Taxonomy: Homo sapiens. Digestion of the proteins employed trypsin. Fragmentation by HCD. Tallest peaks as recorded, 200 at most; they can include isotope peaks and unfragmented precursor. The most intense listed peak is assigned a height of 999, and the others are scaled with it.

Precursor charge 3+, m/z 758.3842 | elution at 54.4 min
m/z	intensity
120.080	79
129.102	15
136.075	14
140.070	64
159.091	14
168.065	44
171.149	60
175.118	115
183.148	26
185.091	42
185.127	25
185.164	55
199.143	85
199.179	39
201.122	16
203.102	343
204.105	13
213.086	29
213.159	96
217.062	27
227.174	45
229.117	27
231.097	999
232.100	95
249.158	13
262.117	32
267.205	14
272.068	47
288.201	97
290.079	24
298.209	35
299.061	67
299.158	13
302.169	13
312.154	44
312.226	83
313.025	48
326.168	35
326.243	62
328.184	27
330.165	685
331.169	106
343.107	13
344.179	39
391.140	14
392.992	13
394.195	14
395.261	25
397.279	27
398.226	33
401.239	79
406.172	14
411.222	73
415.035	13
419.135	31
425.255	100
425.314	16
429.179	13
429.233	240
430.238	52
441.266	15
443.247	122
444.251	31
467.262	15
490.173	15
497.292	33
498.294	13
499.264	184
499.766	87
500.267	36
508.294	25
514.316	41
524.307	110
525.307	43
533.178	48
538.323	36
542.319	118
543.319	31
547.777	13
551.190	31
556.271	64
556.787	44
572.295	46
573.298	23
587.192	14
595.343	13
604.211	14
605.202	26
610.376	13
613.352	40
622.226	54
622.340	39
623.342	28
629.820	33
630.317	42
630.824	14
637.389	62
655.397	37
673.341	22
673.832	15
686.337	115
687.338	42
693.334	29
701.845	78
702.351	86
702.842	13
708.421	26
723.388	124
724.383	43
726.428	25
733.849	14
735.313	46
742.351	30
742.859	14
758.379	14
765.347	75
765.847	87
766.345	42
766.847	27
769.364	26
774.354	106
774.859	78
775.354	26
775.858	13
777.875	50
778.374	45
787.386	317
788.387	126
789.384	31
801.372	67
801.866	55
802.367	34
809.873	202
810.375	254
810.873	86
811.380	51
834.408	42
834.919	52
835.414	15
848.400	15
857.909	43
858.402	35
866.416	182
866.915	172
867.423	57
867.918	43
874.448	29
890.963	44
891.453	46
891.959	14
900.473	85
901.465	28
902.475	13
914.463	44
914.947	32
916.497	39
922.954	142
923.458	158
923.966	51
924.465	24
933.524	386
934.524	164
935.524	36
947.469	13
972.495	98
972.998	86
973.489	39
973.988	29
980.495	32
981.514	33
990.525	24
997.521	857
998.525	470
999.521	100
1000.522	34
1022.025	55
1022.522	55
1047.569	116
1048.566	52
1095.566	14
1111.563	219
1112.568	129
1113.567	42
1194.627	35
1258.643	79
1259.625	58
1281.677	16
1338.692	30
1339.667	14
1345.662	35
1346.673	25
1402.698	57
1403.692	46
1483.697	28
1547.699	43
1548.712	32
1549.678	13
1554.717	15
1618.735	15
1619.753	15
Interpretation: TEVVLLAC(+57.02)GSFN(+0.98)PITNMHLR [leaning, 70%]; else TEVVLLAC(+57.02)GSFNPITN(+0.98)MHLR [doubtful, 30%]
The doubt is over which residue is modified.
Species: Homo sapiens
Labelled peaks (best match):
imm. F 120.080
VV-CO internal 171.149
y1 175.118
LA internal 185.127
VL-CO internal 185.164
VV internal 199.143
LL-CO internal 199.179
EV-CO internal 201.122
a2 203.102
a2 isotope 204.105
b2-H2O 213.086
VL internal 213.159
LL internal 227.174
EV internal 229.117
b2 231.097
b2 isotope 232.100
y2 288.201
LLA internal 298.209
a3 302.169
b3-H2O 312.154
VVL internal 312.226
N(+0.98)PI internal 326.168
VLL internal 326.243
EVV internal 328.184
b3 330.165
b3 isotope 331.169
VLLA internal 397.279
a4 401.239
b4-H2O 411.222
y3 425.255
VVLL internal 425.314
b4 429.233
b4 isotope 430.238
EVVL internal 441.266
b5-H2O 524.307
b5-H2O isotope 525.307
b5 542.319
b5 isotope 543.319
b6-H2O 637.389
b6 655.397
b7-H2O 708.421
b7 726.428
prec 3+ 758.379
y13-H2O 2+ 765.347
y13-NH3 2+ 765.847
y13-NH3 2+ isotope 766.345
y13-NH3 2+ 2nd isotope 766.847
y13 2+ 774.354
y13 2+ isotope 774.859
y14 2+ 809.873
y14 2+ isotope 810.375
y14 2+ 2nd isotope 810.873
y14 2+ 3rd isotope 811.380
y15-NH3 2+ 857.909
y15 2+ 866.416
y15 2+ isotope 866.915
y15 2+ 2nd isotope 867.423
y15 2+ 3rd isotope 867.918
y16 2+ 922.954
y16 2+ isotope 923.458
y16 2+ 2nd isotope 923.966
y16 2+ 3rd isotope 924.465
y17 2+ 972.495
y17 2+ isotope 972.998
y8 981.514
y18 2+ 1022.025
y18 2+ isotope 1022.522
y13 1547.699
y13 isotope 1548.712
y14 1618.735